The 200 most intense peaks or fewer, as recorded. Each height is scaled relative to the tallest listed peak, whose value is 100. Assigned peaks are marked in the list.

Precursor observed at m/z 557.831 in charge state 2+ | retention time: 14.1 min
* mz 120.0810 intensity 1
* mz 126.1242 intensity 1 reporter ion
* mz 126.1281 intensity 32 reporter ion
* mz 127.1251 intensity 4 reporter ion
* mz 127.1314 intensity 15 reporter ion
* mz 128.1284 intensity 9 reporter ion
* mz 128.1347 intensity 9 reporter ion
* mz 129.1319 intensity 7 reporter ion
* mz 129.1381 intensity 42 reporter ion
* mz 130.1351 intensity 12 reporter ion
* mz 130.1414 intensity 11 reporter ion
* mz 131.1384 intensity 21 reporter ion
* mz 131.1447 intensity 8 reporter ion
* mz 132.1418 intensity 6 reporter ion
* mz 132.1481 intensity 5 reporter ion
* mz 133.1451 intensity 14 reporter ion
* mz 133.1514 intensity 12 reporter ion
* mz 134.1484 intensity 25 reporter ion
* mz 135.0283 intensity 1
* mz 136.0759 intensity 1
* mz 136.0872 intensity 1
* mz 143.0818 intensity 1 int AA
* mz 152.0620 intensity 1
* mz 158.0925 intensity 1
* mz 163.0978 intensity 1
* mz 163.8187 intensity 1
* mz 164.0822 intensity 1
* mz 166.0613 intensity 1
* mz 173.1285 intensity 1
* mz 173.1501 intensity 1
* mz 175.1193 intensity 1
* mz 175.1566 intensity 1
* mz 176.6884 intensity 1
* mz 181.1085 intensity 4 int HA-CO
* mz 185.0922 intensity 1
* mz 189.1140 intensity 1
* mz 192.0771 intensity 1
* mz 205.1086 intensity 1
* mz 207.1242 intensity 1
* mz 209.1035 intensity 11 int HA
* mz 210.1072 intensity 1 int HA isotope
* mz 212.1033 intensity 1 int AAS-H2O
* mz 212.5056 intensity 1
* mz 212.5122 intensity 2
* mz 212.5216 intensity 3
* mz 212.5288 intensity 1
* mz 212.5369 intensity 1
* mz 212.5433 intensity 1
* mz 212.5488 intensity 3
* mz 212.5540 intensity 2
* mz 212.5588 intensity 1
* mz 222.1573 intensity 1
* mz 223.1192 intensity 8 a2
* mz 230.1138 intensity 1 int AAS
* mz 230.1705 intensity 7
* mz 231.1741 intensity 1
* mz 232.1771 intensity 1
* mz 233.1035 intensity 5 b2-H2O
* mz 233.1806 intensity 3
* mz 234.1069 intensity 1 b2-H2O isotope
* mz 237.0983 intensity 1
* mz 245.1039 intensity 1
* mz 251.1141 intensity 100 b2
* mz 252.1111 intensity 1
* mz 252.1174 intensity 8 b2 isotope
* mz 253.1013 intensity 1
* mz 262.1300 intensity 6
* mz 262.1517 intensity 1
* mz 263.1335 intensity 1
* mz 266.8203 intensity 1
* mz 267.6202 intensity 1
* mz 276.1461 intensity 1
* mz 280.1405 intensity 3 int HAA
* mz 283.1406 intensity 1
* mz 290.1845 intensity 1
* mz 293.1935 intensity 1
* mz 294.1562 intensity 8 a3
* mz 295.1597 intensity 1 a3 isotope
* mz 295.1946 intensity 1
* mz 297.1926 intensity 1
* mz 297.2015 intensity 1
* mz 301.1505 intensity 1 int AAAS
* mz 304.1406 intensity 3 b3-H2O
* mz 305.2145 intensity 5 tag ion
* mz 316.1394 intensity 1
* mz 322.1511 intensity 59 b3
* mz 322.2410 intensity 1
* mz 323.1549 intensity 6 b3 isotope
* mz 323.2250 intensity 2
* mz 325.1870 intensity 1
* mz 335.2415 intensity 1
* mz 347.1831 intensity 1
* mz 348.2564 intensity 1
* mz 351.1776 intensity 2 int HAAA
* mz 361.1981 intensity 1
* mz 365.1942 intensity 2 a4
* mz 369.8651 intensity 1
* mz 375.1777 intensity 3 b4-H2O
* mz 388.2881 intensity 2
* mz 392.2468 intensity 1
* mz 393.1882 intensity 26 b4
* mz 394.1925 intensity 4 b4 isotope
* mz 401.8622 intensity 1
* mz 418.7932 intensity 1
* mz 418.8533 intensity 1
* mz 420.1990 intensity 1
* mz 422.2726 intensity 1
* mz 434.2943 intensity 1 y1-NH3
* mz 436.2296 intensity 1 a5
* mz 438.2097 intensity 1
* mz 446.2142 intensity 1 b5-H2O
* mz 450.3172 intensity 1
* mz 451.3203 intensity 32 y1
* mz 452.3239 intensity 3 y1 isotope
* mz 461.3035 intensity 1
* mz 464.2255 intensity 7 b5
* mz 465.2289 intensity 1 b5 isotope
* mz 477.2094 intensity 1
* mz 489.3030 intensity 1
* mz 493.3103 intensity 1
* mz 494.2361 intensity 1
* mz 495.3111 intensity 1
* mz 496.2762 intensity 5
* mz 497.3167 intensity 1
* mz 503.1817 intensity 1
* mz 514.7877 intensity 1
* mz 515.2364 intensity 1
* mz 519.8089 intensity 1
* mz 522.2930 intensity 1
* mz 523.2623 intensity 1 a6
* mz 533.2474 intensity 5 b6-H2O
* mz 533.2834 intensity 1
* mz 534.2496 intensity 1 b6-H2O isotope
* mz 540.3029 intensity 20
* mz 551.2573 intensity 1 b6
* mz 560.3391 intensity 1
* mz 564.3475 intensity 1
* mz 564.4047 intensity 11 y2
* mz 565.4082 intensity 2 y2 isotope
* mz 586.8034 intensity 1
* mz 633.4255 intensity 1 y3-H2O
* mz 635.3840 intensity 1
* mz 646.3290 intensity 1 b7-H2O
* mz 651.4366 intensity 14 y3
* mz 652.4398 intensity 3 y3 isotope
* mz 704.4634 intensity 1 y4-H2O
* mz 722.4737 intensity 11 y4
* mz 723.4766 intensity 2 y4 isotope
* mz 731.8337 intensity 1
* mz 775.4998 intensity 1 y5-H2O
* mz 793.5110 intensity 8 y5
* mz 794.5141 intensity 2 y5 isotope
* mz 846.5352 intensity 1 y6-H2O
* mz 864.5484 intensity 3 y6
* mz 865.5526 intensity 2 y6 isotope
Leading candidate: [Acetyl]-AHAAASIK[TMTpro] (99%)
Elemental formula: C43[13C]7H84N12[15N]2O14
Protein: Ankyrin 2 (Ank2, A0A0G2KAS9)
Location: 2-9
Organism: Rattus norvegicus
Stretches of unproven order: A1-H2

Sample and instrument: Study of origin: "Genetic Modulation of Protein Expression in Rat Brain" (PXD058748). Species of origin: Rattus norvegicus. The sample: material: whole brain. The enzyme used for digestion was trypsin. MS instrument: Orbitrap Fusion | fragmentation: HCD.